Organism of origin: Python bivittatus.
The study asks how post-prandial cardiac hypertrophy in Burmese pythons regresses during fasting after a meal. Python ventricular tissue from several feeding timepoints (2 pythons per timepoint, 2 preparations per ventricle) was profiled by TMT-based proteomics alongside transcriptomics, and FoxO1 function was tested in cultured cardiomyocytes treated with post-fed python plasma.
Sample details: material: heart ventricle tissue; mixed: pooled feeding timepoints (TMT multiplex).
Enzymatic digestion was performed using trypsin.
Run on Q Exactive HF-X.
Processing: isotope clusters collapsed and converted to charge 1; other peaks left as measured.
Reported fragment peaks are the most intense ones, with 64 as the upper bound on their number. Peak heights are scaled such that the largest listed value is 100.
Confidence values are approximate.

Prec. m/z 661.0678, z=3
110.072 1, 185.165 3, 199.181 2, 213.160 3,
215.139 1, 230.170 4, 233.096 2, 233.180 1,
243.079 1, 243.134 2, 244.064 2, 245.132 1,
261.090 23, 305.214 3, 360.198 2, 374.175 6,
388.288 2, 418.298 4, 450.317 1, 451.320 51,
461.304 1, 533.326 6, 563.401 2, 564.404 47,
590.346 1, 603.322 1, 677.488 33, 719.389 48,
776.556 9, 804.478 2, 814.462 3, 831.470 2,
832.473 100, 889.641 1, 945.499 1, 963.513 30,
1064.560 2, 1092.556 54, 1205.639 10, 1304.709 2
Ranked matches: {"(+304.21)-IDGEIMELVLIK(+304.21)": "very high"}
Precursor mass error: -0.5 ppm
Share of listed intensity explained: 95%
Cleavages seen: 11 of 11
Taxon: Python bivittatus
Neutral mass: 1980.182 Da
Stretches of unproven order: none
Explained peaks:
185.165	internal LV-CO
213.160	internal LV
215.139	internal EI-CO
233.096	internal ME-CO
243.079	internal ME-H2O
243.134	internal EI
245.132	internal IM
261.090	internal ME
305.214	whole tag
374.175	internal EIM
418.298	b1
451.320	y1
533.326	b2
564.404	y2
590.346	b3
677.488	y3
719.389	b4
776.556	y4
804.478	a5
814.462	b5-H2O
832.473	b5
889.641	y5
945.499	b6-H2O
963.513	b6
1064.560	a7
1092.556	b7
1205.639	b8
1304.709	b9